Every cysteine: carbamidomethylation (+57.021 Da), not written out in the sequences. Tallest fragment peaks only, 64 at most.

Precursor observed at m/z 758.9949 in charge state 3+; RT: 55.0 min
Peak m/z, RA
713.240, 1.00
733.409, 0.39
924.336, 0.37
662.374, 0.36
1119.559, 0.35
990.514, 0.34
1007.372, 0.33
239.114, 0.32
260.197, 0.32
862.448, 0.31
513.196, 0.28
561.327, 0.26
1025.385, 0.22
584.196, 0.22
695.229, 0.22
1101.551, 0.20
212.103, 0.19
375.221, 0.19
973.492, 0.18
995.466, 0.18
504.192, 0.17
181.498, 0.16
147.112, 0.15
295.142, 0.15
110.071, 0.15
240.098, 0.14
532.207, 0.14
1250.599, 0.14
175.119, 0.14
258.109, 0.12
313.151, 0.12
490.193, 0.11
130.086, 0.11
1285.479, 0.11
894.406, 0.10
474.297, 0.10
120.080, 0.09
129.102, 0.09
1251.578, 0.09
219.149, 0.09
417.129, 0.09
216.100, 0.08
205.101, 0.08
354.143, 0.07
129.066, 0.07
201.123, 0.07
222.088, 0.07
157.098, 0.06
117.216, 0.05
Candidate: THDDDEPNTMEQEATSVDLK
Chance of being right: 99%
PTMs: none
Elemental formula: C91H143N25O41S
Calculated mass: 2273.9594 Da
Mass error: +1.5 ppm
Matched intensity: 83%
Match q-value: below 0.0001
Source protein: Transmembrane protein (TGME49_254470, S8GT06)
Protein positions: 557-576
Peak identities: 147.112: y1 | 260.197: y2 | 375.221: y3 | 474.297: y4 | 561.327: y5 | 662.374: y6 | 733.409: y7 | 862.448: y8 | 990.514: y9 | 1119.559: y10 | 1250.599: y11 | 239.114: b2 | 354.143: b3 | 584.196: b5 | 713.240: b6 | 924.336: b8 | 1025.385: b9 | 513.196: b9^2 | 1285.479: b11 | 129.102: y1-18 | 130.086: y1-17 | 973.492: y9-17 | 1101.551: y10-18 | 695.229: b6-18 | 1007.372: b9-18 | 504.192: b9-18^2 | 212.103: int. PN | 216.100: int. NT | 240.098: int. EQ-18 | 258.109: int. EQ | 295.142: int. PNT-18 | 313.151: int. PNT | 110.071: immonium H

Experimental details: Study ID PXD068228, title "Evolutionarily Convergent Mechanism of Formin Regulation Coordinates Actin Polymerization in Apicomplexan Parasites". This one is from Toxoplasma gondii ME49. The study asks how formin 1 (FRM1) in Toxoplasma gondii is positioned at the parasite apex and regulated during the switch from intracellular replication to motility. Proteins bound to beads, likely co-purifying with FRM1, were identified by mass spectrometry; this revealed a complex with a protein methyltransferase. Conditions of this sample: strain: ME49; extract: in-gel tryptic digest. Digest: trypsin. Instrument for these spectra: Orbitrap Eclipse.